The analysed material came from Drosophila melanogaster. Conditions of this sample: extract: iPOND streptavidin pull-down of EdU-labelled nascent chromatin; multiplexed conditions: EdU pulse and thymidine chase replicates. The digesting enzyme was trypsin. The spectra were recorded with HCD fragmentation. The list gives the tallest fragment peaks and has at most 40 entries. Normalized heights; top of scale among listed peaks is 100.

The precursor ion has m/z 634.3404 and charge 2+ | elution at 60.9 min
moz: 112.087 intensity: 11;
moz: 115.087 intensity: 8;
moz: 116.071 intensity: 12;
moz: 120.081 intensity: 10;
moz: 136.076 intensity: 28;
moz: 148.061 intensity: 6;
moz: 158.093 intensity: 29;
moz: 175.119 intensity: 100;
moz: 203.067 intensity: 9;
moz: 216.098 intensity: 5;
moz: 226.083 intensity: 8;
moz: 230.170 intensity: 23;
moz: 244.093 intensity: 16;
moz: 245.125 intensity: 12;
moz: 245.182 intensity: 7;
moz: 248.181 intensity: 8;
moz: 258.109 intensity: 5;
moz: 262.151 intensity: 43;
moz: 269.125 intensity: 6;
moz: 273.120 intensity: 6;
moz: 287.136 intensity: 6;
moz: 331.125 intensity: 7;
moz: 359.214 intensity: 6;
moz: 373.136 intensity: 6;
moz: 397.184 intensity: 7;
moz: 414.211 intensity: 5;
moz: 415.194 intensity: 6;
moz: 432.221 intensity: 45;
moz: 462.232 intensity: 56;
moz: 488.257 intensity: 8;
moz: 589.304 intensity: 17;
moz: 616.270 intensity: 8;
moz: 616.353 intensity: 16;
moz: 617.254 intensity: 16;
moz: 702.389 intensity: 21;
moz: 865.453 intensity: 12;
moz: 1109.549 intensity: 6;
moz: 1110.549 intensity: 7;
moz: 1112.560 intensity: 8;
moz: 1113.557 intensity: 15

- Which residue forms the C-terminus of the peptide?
  R = arginine.

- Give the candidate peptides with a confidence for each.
  1. [TMT6plex]-EETLYLDR (0.99)

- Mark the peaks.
  112.087 = imm R-17, 136.076 = imm Y, 158.093 = y1-17, 175.119 = y1, 230.170 = cleaved tag, 273.120 = y2-17, 359.214 = b1, 488.257 = b2, 589.304 = b3, 702.389 = b4, 865.453 = b5

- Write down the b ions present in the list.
  b1, b2, b3, b4 and b5.

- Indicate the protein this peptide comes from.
  RNA polymerase II-associated factor 1 homolog (atms, Q9VN55), residues 165 to 172.